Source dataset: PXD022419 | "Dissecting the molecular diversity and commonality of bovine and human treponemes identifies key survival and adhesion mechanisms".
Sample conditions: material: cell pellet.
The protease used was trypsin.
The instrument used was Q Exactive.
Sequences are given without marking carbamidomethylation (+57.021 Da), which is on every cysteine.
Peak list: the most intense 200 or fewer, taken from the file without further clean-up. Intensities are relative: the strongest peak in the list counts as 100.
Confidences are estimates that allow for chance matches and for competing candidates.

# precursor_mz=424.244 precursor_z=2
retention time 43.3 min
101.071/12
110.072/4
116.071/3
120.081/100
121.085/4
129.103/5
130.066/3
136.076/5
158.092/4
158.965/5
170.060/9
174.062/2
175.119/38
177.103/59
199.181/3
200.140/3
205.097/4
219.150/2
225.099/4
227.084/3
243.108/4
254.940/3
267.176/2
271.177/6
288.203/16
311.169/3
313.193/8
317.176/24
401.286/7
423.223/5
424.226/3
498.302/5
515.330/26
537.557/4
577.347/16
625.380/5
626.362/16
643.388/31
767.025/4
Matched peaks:
y1 +R	175.12
y2 +I	288.20
y3 +L	401.29
y4 +N	515.33
y5 +Q	643.39
b2 +GF	205.10
y1-17	158.09
y2-17	271.18
y4-17	498.30
y5-17	626.36
a2	177.10
internal QN	243.11
imm. Q	101.07
imm. F	120.08
imm. F M+1	121.09
Candidate: GFQNLIR
Reliability: secure
Mods: none
Elemental formula: C38H62N12O10
Share of listed intensity explained: 72%
Bonds covered: 5 of 6
Measured neutral mass: 846.473 Da
Order not fixed by the main ion series: G1-F2